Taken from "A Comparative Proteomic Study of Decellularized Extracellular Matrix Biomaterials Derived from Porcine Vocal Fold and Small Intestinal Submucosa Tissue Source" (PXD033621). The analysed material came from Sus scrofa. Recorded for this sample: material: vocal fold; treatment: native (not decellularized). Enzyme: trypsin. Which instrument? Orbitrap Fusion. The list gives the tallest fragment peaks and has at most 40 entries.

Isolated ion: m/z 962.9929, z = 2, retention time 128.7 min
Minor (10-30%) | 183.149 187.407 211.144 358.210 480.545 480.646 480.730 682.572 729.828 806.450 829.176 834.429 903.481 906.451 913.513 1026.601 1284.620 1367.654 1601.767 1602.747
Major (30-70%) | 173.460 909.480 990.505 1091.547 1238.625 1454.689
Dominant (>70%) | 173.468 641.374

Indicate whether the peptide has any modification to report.
Nope.

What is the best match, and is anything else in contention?
- LPLFSEFTSFDPQGALR - 0.99

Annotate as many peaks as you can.
183.149 (a2); 211.144 (b2); 358.210 (int. PLF); 641.374 (y6); 806.450 (a7); 834.429 (b7); 903.481 (y8); 906.451 (y16(2+)); 990.505 (y9); 1091.547 (y10); 1238.625 (y11); 1284.620 (b11); 1367.654 (y12); 1454.689 (y13); 1601.767 (y14)

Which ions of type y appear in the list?
y6, y8, y9, y10, y11, y12, y13, y14 and y16.

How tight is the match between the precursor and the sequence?
The calculated m/z equals 962.9938; accordingly, the error equals -0.9 ppm.